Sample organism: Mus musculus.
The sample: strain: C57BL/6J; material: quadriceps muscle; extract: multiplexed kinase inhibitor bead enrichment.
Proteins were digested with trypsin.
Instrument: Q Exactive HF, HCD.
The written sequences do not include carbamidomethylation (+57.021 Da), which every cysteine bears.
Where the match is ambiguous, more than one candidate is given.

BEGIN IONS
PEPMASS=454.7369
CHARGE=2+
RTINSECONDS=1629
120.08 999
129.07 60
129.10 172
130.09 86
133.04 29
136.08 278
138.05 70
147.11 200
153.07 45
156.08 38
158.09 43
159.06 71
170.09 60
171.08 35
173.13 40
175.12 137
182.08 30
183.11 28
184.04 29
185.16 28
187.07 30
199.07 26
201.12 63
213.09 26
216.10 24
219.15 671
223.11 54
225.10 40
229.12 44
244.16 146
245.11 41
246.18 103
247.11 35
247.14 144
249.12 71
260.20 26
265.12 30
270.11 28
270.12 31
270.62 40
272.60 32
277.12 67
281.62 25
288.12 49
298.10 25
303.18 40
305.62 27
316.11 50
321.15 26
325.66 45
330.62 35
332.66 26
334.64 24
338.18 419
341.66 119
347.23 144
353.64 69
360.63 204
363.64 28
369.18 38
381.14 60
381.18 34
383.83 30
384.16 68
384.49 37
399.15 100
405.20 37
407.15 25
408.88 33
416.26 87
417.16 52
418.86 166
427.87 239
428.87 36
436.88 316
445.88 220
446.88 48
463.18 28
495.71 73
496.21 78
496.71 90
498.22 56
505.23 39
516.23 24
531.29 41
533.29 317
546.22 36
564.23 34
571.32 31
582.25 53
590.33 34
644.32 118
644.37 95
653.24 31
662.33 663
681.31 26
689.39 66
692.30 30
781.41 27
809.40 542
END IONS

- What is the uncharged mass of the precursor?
  Computed: 907.459 Da. Method: (m/z − 1.00728) × 2.

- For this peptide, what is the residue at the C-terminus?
  Lysine, K.

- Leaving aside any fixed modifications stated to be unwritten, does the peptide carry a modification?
  Negative.

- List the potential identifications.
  {"VFEGETVK": "confident"}

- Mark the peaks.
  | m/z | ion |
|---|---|
| 120.08 | imm. F |
| 129.10 | y1-H2O |
| 130.09 | y1-NH3 |
| 147.11 | y1 |
| 173.13 | internal TV-CO |
| 183.11 | internal TV-H2O |
| 187.07 | internal EG |
| 201.12 | internal TV |
| 219.15 | a2 |
| 246.18 | y2 |
| 247.14 | b2 |
| 249.12 | internal FE-CO |
| 270.11 | internal GET-H2O |
| 277.12 | internal FE |
| 288.12 | internal GET |
| 298.10 | internal EGE-H2O |
| 316.11 | internal EGE |
| 347.23 | y3 |
| 405.20 | y7++ |
| 417.16 | internal EGET |
| 463.18 | internal FEGE |
| 533.29 | y5 |
| 644.32 | y6-H2O |
| 662.33 | y6 |
| 809.40 | y7 |

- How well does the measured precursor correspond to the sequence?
  The m/z calculates to 454.7398, so the error is -6.4 ppm.

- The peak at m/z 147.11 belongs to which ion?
  m/z 147.11 is identified as y1, representing the last residue (K), charge 1+.

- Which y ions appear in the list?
  y1, y2, y3, y5, y6 and y7.